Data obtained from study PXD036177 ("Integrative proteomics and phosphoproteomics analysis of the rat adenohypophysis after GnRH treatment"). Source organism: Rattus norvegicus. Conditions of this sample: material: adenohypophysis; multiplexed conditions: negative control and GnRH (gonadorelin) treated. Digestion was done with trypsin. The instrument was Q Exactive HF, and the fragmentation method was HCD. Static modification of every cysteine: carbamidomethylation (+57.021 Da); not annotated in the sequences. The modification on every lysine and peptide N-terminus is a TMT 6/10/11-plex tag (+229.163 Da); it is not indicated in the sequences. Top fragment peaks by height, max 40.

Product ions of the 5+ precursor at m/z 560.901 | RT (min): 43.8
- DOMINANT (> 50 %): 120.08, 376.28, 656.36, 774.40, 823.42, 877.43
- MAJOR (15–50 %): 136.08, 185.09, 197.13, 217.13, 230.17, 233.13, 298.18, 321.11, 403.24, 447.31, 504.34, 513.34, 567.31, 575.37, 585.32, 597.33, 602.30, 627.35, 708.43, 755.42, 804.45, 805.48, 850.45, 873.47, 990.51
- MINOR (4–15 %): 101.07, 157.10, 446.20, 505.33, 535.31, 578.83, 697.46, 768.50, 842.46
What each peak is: 376.28 (y1) | 656.36 (b6) | 120.08 (immonium F) | 136.08 (immonium Y) | 513.34 (y2) | 627.35 (y10(2+)) | 585.32 (b5) | 567.31 (b5-18) | 230.17 (intact tag) | 185.09 (int. SP) | 755.42 (b7) | 535.31 (y8(2+)) | 697.46 (y4) | 446.20 (int. PSFN) | 842.46 (b8) | 157.10 (int. SP-28) | 578.83 (y9(2+)) | 768.50 (y5)
Best candidate: GGPGSAVSPYPSFNPSSDVAALHK
Confidence: 90%
Next best: none found
Modified residues: only the fixed ones
Elemental formula: C120[13C]8H196N30[15N]2O38
Monoisotopic mass: 2799.4597 Da
Cleavages seen: 11 of 23
Protein: Annexin A1 (Anxa1, P07150)